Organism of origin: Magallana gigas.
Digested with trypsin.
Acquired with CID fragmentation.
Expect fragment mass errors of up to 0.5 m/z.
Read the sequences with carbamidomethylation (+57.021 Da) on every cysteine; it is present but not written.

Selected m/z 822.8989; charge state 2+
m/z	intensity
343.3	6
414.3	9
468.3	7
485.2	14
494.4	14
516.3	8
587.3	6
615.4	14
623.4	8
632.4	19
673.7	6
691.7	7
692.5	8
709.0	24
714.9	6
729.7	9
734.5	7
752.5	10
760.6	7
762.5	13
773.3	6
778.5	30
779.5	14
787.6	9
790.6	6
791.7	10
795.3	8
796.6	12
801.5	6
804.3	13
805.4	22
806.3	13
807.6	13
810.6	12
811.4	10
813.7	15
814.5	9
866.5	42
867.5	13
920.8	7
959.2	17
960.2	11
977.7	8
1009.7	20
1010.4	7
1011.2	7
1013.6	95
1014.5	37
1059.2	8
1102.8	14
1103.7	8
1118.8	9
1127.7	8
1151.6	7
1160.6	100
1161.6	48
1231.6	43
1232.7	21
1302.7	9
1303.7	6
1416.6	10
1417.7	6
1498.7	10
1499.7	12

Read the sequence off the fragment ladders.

The uncharged mass of the precursor at m/z 822.8989 (2+) is 1643.783 Da.

Reading the y ions from the C-terminus, with water plus a proton (19.018) as the start:
y 494.4: +475.4 = an unread stretch
y 623.4: +129.0 = E
y 752.5: +129.1 = E
y 866.5: +114.0 = N
y 1013.6: +147.1 = F
y 1160.6: +147.0 = F
y 1231.6: +71.0 = A
y 1302.7: +71.1 = A
y 1416.6: +113.9 = N
What remains between the final y ion and the whole peptide (MH+)? 228.2 = possibly D + L/I, or E + V, or M + P, or N + N

b ladder, read from the N-terminal end, beginning with a proton (1.007):
b 343.3: +342.3 = possibly R + W
b 414.3: +71.0 = A
b 485.2: +70.9 = A
b 632.4: +147.2 = F
b 779.5: +147.1 = F
b 1151.6: +372.1 = perhaps W + W
b 1498.7: +347.1 = an unread stretch
From the end of the b ladder to the whole peptide (MH+, less water): 128.1 = K/Q

From these steps alone: <gap 228.2>NAAFFNEE<gap 347.1>(K/Q).

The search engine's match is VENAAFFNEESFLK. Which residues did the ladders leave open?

Gap 228.2 -> VE (228.111)
Gap 347.1 -> SFL (347.185)
The peptide's calculated mass is 1643.783 Da.

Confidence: 0.99
Fragment assignments:
494.4 y4
623.4 y5
752.5 y6
866.5 y7
1013.6 y8
1160.6 y9
1231.6 y10
1302.7 y11
1416.6 y12
709.0 y12++
773.3 y13++
343.3 b3
414.3 b4
485.2 b5
632.4 b6
779.5 b7
1151.6 b10
1498.7 b13
734.5 y6-H2O
468.3 b5-NH3
615.4 b6-NH3
762.5 b7-NH3
867.5 y7 isotope
1014.5 y8 isotope
1161.6 y9 isotope
1232.7 y10 isotope
1303.7 y11 isotope
1417.7 y12 isotope